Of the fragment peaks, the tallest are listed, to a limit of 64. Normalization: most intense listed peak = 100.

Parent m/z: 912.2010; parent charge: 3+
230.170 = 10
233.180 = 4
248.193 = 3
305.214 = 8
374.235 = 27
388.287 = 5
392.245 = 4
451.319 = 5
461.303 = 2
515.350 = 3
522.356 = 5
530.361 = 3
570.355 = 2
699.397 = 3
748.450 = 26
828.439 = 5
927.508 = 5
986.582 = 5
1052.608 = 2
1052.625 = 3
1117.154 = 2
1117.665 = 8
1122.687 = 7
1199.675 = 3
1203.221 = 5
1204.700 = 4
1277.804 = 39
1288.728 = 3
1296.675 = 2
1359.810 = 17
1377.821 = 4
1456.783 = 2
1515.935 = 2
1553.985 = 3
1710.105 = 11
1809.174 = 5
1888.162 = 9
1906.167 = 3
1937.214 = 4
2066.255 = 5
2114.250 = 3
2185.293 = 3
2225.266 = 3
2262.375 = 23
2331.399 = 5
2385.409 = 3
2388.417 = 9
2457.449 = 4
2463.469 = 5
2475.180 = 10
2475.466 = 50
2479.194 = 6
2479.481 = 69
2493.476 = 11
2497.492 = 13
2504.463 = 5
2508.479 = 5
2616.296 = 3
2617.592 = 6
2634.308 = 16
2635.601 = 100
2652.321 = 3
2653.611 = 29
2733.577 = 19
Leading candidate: (+304.21)-S(+79.97)PVEEVK(+304.21)PK(+304.21)PEAK(+304.21)
Assignment confidence: 99%
Modified residues: a TMTpro tag on the N-terminus, phosphorylation on S1, a TMTpro tag on K7, a TMTpro tag on K9 and a TMTpro tag on K13 | Formula: C96[13C]28H209N20[15N]8O36P | Calculated mass: 2733.5824 Da | Precursor error: -0.5 ppm | Share of listed intensity explained: 19% | Protein: Neurofilament medium polypeptide (Nefm, P12839) | Protein positions: 609-621 | Species: Rattus norvegicus | Neutral mass: 2733.581 Da
Peak identities: tag ion = 305.214, y1 = 451.319, y2 = 522.356, b3-H3PO4 = 570.355, b4-H3PO4 = 699.397, y4 = 748.450, b5-H3PO4 = 828.439, b6-H3PO4 = 927.508, y6 = 1277.804, b7-H3PO4 = 1359.810, y7 = 1710.105, y8 = 1809.174

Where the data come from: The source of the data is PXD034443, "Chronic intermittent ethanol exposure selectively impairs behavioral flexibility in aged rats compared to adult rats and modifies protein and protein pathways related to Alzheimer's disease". The biological material was derived from Rattus norvegicus. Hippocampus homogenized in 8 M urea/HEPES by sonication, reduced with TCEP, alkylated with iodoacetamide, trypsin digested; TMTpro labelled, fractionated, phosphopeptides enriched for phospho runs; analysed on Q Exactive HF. The sample: material: hippocampus; time: aged (70 weeks old at start); extract: phosphopeptide enrichment; tmt mix: ethanol gavage and water gavage rats; fraction: 11. Cleavage enzyme: trypsin. The mass spectrometer used for acquisition was Q Exactive HF.